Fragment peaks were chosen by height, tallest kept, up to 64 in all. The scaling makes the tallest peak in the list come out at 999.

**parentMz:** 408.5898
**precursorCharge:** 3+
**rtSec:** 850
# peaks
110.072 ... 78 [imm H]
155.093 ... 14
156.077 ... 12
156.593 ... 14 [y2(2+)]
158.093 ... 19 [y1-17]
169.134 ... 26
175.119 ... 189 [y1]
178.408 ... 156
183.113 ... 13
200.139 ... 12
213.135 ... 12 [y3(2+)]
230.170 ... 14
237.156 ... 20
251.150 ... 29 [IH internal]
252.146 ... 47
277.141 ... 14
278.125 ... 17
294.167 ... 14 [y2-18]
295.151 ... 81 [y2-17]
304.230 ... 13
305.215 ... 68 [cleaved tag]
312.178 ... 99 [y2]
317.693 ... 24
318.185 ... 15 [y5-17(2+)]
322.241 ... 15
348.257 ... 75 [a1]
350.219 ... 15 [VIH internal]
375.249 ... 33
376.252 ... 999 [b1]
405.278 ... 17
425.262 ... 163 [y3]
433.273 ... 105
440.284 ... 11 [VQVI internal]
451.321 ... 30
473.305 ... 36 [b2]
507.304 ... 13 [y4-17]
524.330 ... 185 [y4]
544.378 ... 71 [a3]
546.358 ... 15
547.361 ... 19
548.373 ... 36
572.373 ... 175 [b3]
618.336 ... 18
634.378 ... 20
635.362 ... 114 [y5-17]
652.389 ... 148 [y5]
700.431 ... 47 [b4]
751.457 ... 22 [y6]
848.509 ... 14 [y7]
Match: [TMTpro]-APVQVIHR
ID confidence: firm
Lower-ranked matches: nothing close
PTMs: a TMTpro tag on the N-terminus | Molecular formula: C49[13C]7H95N15[15N]2O13 | Calculated mass: 1222.7471 Da | Precursor mass error: +0.4 ppm | Explained intensity: 80% | Bonds covered: 7 of 7 | Organism: Homo sapiens | Precursor neutral mass: 1222.748 Da | Residues whose order the peaks leave open: none

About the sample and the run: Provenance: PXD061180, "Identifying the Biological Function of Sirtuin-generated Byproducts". The material is from Homo sapiens. Experimental condition: strain: HCT116; material: cell lysate; extract: soluble fraction after 48-58 °C heat gradient; multiplexed treatments: water control, O-acetyl-ADP-ribose, ADP-ribose, nicotinamide, NAD, AMP (1 mM each). The enzyme used for digestion was trypsin. How were the spectra acquired? On Orbitrap Fusion Lumos, using HCD.